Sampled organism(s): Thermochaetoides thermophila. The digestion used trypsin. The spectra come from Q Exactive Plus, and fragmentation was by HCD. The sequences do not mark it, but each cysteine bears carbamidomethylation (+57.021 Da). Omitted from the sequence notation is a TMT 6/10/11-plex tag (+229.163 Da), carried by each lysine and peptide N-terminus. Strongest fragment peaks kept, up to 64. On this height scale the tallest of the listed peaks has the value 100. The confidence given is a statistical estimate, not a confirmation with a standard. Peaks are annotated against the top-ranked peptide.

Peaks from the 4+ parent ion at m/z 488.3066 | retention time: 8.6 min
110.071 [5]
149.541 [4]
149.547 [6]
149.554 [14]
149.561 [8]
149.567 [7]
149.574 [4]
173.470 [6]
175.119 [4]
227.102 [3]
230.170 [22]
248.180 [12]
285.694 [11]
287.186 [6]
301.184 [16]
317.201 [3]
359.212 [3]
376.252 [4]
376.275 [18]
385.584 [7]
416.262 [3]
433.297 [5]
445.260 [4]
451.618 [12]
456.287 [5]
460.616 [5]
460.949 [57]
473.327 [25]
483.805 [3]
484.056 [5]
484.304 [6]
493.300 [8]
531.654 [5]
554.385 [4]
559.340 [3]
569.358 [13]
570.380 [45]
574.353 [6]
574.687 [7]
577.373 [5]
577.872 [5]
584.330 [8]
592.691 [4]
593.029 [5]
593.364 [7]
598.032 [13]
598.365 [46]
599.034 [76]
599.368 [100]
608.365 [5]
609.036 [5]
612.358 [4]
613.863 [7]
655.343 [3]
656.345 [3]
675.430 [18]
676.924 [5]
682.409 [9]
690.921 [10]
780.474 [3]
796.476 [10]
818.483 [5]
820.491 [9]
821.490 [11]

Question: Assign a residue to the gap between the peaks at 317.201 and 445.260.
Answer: They sit 128.059 apart, and that matches glutamine (Q) (residue mass 128.059).

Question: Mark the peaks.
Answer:
m/z 376.275: y1
m/z 473.327: y2
m/z 570.380: y3
m/z 285.694: y3++
m/z 796.476: y5
m/z 577.373: y6++
m/z 675.430: y8++
m/z 317.201: b1
m/z 445.260: b2
m/z 301.184: b3++
m/z 577.872: b6++
m/z 385.584: b6+++
m/z 690.921: b8++
m/z 460.949: b8+++
m/z 493.300: b9+++
m/z 584.330: b3-NH3
m/z 569.358: b6-NH3++
m/z 483.805: precursor-H2O++++
m/z 554.385: PVK internal
m/z 230.170: tag ion
m/z 484.056: precursor-H2O++++ 13C
m/z 484.304: precursor-H2O++++ 13C2

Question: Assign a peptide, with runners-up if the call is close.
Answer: SQRPVKPEPPK - 0.99

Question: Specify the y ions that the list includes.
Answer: y1, y2, y3, y5, y6 and y8.

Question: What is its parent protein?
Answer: Putative 60S ribosomal protein (CTHT_0070250, G0SHJ6, Chaetomium thermophilum), residues 121 to 131.

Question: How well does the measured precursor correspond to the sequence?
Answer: Calculation gives m/z 488.3080, hence an error of -3.0 ppm.

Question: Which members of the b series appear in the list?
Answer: b1, b2, b3, b6, b8 and b9.